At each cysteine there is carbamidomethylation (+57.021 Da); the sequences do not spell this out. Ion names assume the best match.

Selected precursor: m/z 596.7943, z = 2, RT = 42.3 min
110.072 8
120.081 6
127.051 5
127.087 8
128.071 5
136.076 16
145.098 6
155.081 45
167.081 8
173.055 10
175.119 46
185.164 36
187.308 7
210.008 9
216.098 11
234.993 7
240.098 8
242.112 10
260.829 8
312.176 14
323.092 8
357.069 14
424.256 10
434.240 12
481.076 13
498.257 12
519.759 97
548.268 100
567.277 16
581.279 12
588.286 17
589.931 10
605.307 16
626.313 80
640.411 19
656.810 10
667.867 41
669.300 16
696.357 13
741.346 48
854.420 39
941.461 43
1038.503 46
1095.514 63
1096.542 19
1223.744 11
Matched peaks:
y9++	548.268
y8++	519.759
y4	626.313
y9	1095.514
y5	741.346
y8	1038.503
y1	175.119
b2	155.081
y7	941.461
y6	854.420
prec-NH3++	588.286
b6	567.277
y2	312.176
b5-H2O	434.240
y3	498.257
int(GPS)	242.112
a2	127.087
imm H	110.072
Sequence: PGPSLDQWHR
Confidence in the match: 99%
Formula: C53H77N17O15
Precursor mass error: -3.7 ppm
Intensity explained: 66%
Protein's organism: Homo sapiens
Precursor neutral mass: 1191.574 Da
Order taken from the database: none

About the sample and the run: Sampled organism(s): Homo sapiens. The spectra were recorded with HCD fragmentation.